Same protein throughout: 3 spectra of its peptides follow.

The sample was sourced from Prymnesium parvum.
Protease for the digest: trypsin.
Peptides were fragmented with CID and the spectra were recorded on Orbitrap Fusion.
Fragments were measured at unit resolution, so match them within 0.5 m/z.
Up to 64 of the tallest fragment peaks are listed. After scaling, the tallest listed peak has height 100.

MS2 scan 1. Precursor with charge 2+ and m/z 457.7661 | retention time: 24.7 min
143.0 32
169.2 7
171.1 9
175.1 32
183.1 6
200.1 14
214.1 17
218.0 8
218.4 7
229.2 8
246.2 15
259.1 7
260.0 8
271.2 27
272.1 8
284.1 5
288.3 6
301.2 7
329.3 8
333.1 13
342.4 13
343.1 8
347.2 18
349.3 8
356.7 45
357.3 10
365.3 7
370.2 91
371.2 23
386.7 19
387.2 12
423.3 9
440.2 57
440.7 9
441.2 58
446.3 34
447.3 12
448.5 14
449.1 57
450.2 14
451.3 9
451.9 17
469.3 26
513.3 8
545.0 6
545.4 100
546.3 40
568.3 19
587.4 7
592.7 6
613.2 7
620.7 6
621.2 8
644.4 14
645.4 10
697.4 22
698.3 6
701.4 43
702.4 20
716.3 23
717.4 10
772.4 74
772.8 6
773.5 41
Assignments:
* 143.0 = b2+
* 200.1 = y2-H2O+
* 214.1 = b3+
* 218.0 = y2+
* 271.2 = b4+
* 329.3 = y3-H2O+
* 347.2 = y3+
* 370.2 = b5+
* 371.2 = b5+ isotope
* 386.7 = y8++
* 446.3 = y4+
* 447.3 = y4+ isotope
* 449.1 = parent-H2O++
* 469.3 = b6+
* 545.4 = y5+
* 546.3 = y5+ isotope
* 568.3 = b7+
* 644.4 = y6+
* 697.4 = b8+
* 698.3 = b8+ isotope
* 701.4 = y7+
* 702.4 = y7+ isotope
* 772.4 = y8+
Peptide call: AAAGVVVEAK
Match confidence: very high
Could also be: nothing close

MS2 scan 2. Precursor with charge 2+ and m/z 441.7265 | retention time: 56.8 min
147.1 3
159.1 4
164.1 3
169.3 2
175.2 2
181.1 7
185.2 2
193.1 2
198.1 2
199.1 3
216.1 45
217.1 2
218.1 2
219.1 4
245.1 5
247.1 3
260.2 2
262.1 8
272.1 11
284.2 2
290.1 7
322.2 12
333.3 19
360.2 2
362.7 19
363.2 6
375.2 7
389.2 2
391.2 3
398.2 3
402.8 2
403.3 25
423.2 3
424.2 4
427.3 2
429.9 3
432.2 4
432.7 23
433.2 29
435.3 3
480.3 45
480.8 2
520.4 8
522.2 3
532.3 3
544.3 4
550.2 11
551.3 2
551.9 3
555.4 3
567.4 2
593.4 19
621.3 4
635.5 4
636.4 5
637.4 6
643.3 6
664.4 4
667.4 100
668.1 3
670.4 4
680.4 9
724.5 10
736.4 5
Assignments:
* 159.1 = b2+
* 175.2 = y1+
* 262.1 = y2+ or a3+
* 272.1 = b3-H2O+
* 290.1 = b3+
* 333.3 = y3+
* 362.7 = y6++
* 403.3 = b4+
* 432.7 = parent-H2O++
* 480.3 = y4+
* 532.3 = b5-H2O+
* 550.2 = b5+
* 551.3 = b5+ isotope
* 593.4 = y5+
* 621.3 = b6+
* 724.5 = y6+
Peptide call: ASMLFASR
Match confidence: very high
Could also be: nothing close

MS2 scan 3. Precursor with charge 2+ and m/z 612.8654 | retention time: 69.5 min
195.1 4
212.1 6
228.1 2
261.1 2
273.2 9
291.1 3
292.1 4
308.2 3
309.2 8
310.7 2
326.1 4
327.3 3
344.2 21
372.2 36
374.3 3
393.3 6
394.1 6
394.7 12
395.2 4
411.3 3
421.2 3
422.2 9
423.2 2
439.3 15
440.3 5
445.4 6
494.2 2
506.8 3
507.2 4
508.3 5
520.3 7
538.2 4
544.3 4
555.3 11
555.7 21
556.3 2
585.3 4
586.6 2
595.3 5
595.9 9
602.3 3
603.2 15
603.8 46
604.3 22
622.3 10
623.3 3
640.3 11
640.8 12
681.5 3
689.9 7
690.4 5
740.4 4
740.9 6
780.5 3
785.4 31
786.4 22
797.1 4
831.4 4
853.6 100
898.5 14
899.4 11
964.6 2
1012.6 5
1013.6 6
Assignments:
* 261.1 = y2+
* 273.2 = b3+
* 344.2 = a4+
* 372.2 = b4+
* 374.3 = y3+
* 445.4 = y4+
* 544.3 = y5+
* 603.8 = parent-H2O++
* 681.5 = b7+
* 780.5 = b8+
* 853.6 = y8+
* 964.6 = b10+
Peptide call: ASNVPIVVAINK
Match confidence: very high
Could also be: nothing close

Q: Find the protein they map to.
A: Translation initiation factor IF-2, chloroplastic (AB1Y20_008484, A0AB34IRM9).

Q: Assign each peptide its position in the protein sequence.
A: ASNVPIVVAINK (386-397), AAAGVVVEAK (462-471), ASMLFASR (564-571).

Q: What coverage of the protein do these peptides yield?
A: 30 of 810 residues, which is 4%.